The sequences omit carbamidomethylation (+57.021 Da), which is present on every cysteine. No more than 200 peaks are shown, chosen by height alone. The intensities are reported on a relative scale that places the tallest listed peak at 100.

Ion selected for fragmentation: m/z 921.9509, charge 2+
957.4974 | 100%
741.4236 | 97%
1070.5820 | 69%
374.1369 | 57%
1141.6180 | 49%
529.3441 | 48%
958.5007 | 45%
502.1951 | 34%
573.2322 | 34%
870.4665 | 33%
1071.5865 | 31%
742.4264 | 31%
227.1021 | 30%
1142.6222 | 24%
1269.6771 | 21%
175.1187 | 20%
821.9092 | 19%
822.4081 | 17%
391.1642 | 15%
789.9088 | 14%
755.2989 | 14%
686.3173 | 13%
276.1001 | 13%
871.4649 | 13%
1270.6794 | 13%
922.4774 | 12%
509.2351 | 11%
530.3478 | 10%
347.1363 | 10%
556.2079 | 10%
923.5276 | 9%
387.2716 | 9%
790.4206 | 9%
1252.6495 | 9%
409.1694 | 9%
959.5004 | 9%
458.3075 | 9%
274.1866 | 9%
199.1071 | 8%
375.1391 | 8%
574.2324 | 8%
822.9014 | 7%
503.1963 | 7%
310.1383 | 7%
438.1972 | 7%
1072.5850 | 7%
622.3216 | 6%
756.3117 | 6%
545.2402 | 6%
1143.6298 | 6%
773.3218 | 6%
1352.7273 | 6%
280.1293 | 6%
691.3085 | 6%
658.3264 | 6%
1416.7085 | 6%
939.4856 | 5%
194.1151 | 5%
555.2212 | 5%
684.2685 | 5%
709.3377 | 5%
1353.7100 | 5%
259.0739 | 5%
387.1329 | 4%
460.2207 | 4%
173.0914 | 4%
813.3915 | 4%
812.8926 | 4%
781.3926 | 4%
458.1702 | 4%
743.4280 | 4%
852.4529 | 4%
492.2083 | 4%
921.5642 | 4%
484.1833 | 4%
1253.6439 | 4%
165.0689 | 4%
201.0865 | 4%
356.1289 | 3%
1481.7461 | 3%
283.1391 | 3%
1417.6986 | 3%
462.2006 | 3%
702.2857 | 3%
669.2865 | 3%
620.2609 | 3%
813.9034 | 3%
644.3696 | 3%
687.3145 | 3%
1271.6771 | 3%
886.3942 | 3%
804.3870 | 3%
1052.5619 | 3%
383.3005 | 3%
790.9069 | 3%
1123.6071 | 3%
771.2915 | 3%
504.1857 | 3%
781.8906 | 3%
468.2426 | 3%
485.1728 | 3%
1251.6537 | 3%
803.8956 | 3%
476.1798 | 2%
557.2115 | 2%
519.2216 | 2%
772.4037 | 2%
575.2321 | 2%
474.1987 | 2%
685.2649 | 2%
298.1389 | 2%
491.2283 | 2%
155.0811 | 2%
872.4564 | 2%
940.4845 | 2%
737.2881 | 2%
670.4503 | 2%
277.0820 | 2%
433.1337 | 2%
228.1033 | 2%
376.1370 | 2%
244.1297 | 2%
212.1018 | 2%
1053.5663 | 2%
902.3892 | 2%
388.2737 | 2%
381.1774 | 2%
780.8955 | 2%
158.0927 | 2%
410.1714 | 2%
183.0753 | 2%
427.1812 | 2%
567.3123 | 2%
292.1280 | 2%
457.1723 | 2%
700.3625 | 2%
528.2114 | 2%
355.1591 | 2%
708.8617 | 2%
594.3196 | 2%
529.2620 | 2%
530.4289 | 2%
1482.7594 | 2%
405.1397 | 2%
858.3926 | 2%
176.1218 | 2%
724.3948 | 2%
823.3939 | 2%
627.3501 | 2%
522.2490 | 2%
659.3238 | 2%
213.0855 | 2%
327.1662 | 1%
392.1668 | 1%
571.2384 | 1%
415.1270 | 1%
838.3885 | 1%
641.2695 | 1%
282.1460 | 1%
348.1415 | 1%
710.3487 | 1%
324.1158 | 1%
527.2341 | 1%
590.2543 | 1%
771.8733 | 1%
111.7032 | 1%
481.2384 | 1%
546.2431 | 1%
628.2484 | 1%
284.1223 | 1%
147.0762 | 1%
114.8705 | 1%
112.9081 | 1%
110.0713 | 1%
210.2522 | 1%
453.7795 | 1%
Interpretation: EAPEM(ox)QALSEPDAALVR [near certain]
Modifications: oxidation on M5
Molecular formula: C77H127N21O29S
Precursor error: +2.3 ppm
Matched intensity: 78%
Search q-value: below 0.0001
Measured neutral mass: 1841.887 Da
Order not fixed by the main ion series: E1-A2
Assigned peaks: 158.0927 = y1-NH3, 173.0914 = a2, 175.1187 = y1, 176.1218 = y1 iso1, 183.0753 = b2-H2O, 199.1071 = int(PE-CO), 201.0865 = b2, 213.0855 = int(PD), 227.1021 = int(PE), 228.1033 = int(PE) iso1, 259.0739 = int(EM(ox)-H2O), 274.1866 = y2, 276.1001 = int(M(ox)Q), 277.0820 = int(EM(ox)), 280.1293 = b3-H2O, 284.1223 = int(PDA), 298.1389 = b3, 347.1363 = int(M(ox)QA), 348.1415 = int(M(ox)QA) iso1, 355.1591 = int(PDAA), 356.1289 = int(PEM(ox)-H2O), 374.1369 = int(PEM(ox)), 375.1391 = int(PEM(ox)) iso1, 387.1329 = int(EM(ox)Q-H2O), 387.2716 = y3, 388.2737 = y3 iso1, 405.1397 = int(EM(ox)Q), 409.1694 = b4-H2O, 410.1714 = b4-H2O iso1, 427.1812 = b4, 458.3075 = y4, 460.2207 = int(M(ox)QAL), 468.2426 = int(PDAAL), 476.1798 = int(EM(ox)QA), 502.1951 = int(PEM(ox)Q), 503.1963 = int(PEM(ox)Q) iso1, 529.3441 = y5, 530.3478 = y5 iso1, 556.2079 = b5-H2O, 557.2115 = b5-H2O iso1, 567.3123 = int(PDAALV), 573.2322 = int(PEM(ox)QA), 574.2324 = int(PEM(ox)QA) iso1, 575.2321 = int(PEM(ox)QA) iso2, 627.3501 = y6-NH3, 644.3696 = y6, 684.2685 = b6-H2O, 686.3173 = int(PEM(ox)QAL), 687.3145 = int(PEM(ox)QAL) iso1, 708.8617 = y13^2, 724.3948 = y7-NH3, 741.4236 = y7, 742.4264 = y7 iso1, 743.4280 = y7 iso2, 755.2989 = b7-H2O, 789.9088 = y15-CH4SO^2, 821.9092 = y15^2, 822.4081 = y15^2 iso1, 852.4529 = y8-H2O, 870.4665 = y8, 871.4649 = y8 iso1, 886.3942 = b8, 939.4856 = y9-H2O, 940.4845 = y9-H2O iso1, 957.4974 = y9, 958.5007 = y9 iso1, 959.5004 = y9 iso2, 1052.5619 = y10-H2O, 1053.5663 = y10-H2O iso1, 1070.5820 = y10, 1071.5865 = y10 iso1, 1072.5850 = y10 iso2, 1123.6071 = y11-H2O, 1141.6180 = y11, 1142.6222 = y11 iso1, 1143.6298 = y11 iso2, 1252.6495 = y12-NH3, 1253.6439 = y12-NH3 iso1, 1269.6771 = y12, 1270.6794 = y12 iso1, 1271.6771 = y12 iso2, 1416.7085 = y13, 1481.7461 = y14-CH4SO, 1482.7594 = y14-CH4SO iso1

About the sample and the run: Cleaved with trypsin. Instrument: Q Exactive (fragmentation by HCD).